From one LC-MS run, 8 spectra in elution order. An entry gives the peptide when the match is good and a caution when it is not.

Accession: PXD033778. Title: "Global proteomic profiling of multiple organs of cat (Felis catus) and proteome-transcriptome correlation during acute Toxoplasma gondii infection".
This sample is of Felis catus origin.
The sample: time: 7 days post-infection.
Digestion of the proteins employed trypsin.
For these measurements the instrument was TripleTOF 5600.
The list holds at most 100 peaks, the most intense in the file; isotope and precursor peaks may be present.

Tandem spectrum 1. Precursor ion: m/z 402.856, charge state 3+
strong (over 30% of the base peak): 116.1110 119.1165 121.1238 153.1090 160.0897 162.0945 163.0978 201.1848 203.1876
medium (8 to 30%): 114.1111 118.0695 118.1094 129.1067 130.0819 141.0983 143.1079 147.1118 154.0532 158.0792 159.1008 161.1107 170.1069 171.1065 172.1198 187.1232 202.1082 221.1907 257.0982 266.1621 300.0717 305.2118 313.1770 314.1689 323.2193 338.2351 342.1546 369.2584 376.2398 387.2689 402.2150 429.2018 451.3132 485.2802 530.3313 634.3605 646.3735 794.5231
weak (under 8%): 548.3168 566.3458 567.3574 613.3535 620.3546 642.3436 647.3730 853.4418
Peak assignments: none
Top candidate: unidentified

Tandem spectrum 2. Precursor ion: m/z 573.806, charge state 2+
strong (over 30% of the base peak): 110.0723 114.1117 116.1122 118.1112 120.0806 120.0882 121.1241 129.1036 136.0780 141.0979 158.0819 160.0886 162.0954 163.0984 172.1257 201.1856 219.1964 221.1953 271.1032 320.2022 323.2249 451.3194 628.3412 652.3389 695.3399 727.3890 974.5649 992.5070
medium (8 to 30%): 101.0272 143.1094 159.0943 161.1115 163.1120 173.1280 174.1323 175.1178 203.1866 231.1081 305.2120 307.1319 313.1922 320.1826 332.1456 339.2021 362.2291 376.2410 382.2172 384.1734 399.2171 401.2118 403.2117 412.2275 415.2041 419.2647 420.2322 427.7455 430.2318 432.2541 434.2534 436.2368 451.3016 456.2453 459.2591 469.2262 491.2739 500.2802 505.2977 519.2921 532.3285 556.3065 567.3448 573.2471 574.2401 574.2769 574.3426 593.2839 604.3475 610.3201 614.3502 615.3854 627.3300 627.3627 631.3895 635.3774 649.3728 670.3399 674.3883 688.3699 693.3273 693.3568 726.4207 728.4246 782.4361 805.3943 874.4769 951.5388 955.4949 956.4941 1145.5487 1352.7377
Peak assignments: none
Top candidate: unassigned

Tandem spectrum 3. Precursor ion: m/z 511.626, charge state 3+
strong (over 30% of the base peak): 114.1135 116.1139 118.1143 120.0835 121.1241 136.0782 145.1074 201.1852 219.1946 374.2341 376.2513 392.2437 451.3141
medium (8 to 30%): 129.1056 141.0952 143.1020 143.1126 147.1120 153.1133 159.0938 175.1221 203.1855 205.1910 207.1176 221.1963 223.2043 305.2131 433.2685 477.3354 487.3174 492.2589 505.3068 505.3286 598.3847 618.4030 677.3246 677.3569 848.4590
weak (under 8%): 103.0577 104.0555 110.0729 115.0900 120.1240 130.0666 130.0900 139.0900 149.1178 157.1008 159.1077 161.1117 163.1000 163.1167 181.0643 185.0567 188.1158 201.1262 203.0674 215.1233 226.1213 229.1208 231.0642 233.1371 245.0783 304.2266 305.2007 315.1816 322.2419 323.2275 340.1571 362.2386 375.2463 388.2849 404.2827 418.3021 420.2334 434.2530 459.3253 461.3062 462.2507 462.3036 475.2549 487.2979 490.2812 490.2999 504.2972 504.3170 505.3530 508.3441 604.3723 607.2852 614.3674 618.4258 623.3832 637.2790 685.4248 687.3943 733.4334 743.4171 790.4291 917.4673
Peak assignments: 451.31 y1, 598.38 y2, 685.42 y3, 392.24 b1, 505.33 b2, 618.40 b3, 733.43 b4, 848.46 b5, 487.32 b2-H2O, 917.47 b6-H2O, 477.34 a2, 305.21 intact tag, 114.11 reporter ion, 116.11 reporter ion, 118.11 reporter ion
Top candidate: (+304.21)-SILDDSFK(+304.21) (0.90)
Chemical formula: C55[13C]14H113N15[15N]2O21

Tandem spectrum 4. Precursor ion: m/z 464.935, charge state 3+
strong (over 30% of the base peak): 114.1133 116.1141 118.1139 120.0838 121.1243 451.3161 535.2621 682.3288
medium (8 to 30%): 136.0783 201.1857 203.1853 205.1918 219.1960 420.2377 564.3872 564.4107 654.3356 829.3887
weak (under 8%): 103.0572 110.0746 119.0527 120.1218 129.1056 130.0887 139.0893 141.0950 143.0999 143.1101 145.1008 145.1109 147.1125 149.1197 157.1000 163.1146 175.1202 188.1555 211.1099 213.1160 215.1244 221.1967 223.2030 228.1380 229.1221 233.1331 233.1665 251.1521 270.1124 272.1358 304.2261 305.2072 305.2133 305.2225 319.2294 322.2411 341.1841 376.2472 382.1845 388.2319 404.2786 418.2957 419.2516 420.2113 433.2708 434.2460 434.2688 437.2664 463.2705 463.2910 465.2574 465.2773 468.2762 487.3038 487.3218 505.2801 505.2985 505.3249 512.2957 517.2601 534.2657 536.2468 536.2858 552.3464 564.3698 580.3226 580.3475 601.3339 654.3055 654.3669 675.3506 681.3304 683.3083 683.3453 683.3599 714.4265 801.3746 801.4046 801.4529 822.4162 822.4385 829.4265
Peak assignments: none
Top candidate: unidentified

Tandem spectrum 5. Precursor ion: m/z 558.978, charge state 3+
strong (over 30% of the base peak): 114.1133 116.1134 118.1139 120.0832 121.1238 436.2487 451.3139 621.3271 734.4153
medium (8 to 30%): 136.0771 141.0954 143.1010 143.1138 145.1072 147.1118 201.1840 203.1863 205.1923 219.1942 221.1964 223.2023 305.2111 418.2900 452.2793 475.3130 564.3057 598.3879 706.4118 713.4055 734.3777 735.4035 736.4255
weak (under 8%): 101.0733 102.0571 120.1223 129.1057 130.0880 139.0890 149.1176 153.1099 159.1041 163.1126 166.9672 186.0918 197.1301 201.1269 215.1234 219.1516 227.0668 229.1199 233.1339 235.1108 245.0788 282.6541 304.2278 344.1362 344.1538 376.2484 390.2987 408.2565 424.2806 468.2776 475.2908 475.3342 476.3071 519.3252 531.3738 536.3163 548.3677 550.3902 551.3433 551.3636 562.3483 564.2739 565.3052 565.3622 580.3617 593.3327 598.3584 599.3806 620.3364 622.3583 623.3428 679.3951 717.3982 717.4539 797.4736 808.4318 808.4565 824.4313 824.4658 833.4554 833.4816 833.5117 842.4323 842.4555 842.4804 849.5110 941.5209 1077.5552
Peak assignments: 451.31 y1, 598.39 y2, 713.41 y3, 376.25 b1, 475.31 b2, 562.35 b3, 408.26 b5^2, 1077.56 b7, 842.43 y4-H2O, 797.47 b5-H2O, 305.21 intact tag, 114.11 reporter ion, 116.11 reporter ion, 118.11 reporter ion, 120.12 reporter ion
Top candidate: (+304.21)-AVSPRM(+15.99)DFK(+304.21) (0.75)

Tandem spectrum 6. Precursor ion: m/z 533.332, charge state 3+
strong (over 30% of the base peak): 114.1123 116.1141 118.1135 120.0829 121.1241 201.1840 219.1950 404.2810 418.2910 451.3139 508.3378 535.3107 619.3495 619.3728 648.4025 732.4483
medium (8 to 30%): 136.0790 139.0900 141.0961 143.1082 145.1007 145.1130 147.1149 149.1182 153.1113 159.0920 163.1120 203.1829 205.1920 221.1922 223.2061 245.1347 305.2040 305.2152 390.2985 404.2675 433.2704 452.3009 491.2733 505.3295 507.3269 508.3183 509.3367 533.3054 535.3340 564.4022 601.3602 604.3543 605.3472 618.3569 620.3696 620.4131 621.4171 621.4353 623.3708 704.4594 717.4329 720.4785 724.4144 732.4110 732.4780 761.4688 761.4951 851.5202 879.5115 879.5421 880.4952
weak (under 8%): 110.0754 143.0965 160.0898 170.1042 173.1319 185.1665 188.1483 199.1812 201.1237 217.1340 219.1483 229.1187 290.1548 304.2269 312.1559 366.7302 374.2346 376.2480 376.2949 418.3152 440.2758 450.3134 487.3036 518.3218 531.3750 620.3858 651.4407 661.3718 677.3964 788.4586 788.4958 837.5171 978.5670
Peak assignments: 451.31 y1, 508.34 y2, 623.37 y3, 724.41 y4, 404.28 b1, 648.40 b3, 761.50 b4, 605.35 y3-H2O, 507.33 a2, 620.41 a3, 305.22 intact tag, 114.11 reporter ion, 116.11 reporter ion, 118.11 reporter ion, 509.34 y2 isotope
Top candidate: (+304.21)-VMILITDGK(+304.21) (0.85)
Chemical formula: C58[13C]14H128N16[15N]2O19S

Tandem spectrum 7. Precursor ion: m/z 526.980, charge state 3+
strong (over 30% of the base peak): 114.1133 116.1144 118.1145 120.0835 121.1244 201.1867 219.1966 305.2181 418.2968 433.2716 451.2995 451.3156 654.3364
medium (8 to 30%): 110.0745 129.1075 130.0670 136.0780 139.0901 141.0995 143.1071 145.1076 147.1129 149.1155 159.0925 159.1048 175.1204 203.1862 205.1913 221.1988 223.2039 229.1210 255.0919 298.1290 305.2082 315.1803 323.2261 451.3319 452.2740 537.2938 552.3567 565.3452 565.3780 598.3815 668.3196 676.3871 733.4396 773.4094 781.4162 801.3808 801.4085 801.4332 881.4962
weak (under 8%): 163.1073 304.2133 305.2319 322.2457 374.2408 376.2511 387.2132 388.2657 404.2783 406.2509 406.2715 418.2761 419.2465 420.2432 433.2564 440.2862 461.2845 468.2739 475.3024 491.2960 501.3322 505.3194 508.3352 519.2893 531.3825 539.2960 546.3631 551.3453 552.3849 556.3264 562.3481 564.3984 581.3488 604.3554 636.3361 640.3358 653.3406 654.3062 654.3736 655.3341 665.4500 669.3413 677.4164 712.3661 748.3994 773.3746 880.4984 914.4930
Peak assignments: 451.32 y1, 552.36 y2, 665.45 y3, 452.27 b1, 654.34 b3, 801.41 b4, 914.49 b5, 636.34 b3-H2O, 773.41 a4, 305.21 intact tag, 114.11 reporter ion, 116.11 reporter ion, 118.11 reporter ion, 655.33 b3 isotope
Top candidate: (+304.21)-FSDFLLTK(+304.21) (0.80)

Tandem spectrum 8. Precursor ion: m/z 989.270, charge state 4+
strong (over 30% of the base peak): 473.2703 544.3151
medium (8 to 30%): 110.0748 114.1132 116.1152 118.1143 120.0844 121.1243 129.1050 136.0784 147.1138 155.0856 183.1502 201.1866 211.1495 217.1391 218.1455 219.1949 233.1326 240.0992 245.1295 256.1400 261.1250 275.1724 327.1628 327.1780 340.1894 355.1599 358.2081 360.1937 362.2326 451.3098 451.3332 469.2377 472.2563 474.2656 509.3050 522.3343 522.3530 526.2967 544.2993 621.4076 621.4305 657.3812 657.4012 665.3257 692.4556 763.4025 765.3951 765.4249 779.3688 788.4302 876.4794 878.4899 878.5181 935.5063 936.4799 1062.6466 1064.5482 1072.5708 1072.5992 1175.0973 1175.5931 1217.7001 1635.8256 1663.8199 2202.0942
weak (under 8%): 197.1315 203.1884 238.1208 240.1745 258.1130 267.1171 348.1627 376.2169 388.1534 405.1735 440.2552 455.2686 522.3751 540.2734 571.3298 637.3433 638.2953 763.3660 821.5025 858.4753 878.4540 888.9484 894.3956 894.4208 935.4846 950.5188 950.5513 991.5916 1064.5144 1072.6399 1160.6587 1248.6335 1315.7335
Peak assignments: none
Top candidate: no confident match